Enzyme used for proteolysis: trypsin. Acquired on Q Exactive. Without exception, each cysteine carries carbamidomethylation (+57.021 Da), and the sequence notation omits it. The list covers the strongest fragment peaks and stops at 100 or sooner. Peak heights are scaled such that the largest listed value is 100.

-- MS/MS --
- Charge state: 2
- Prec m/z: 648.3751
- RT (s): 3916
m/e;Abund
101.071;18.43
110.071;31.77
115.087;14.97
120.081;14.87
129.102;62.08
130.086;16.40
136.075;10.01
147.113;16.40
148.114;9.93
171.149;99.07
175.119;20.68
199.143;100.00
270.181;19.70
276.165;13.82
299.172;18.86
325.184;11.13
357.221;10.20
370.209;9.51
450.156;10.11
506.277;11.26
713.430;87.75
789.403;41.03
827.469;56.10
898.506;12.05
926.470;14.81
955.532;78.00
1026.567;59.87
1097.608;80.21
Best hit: VVAAGANPVQITR
Confidence: high
PTMs: none
Chemical formula: C56H98N18O17
Precursor error: -0.1 ppm
Bonds covered: 8 of 12
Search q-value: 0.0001
Neutral mass: 1294.736 Da
Order not fixed by the main ion series: P8-I11
Fragment annotation: 101.07 [imm. Q], 171.15 [a2], 175.12 [y1], 199.14 [b2], 270.18 [b3], 276.17 [y2], 299.17 [int(VAAG)], 325.18 [int(PVQ)], 357.22 [y6++], 713.43 [y6], 827.47 [y7], 898.51 [y8], 955.53 [y9], 1026.57 [y10], 1097.61 [y11]